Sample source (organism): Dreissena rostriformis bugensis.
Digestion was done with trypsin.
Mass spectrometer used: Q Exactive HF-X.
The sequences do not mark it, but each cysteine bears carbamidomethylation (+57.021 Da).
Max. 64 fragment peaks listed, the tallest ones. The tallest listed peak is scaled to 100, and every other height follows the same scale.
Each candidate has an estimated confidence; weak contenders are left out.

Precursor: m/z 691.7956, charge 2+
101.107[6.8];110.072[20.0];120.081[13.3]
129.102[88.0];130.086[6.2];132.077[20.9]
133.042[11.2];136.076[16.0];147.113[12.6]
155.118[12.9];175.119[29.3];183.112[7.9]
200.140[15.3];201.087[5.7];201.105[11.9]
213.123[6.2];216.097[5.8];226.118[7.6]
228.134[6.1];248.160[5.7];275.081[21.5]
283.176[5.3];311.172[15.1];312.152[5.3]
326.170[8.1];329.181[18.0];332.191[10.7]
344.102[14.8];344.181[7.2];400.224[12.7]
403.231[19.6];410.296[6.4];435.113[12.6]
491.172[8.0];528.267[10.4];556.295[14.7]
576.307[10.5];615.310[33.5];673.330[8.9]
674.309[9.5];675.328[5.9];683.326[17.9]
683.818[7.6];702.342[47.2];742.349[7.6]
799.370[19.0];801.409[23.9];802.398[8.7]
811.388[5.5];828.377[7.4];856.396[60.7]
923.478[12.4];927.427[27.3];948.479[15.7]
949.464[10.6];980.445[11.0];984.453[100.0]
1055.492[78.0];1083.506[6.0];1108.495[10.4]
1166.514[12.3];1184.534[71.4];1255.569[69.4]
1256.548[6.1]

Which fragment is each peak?
y1 +K: 147.113
y4 +GGA: 332.191
y5 +A: 403.231
y7 +PD: 615.310
y8 +S: 702.342
y9 +V: 801.409
y10 +F: 948.479
b2 +NC: 275.081
b3 +C: 435.113
y1-H2O: 129.102
y1-NH3: 130.086
imm K: 101.107
imm F: 120.081
imm C(cam): 133.042

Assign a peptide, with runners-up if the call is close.
NCCFVSPDAGGAK, 0.99
Likely interfering peptide: KAEAGAGGGEFSFR/2 at m/z 692.33, with y1 175.119, b2 200.140, b3 329.181, y6 742.349, y7 799.370, y8 856.396, y9 927.427, y10 984.453, y11 1055.492, y12 1184.534, y13 1255.569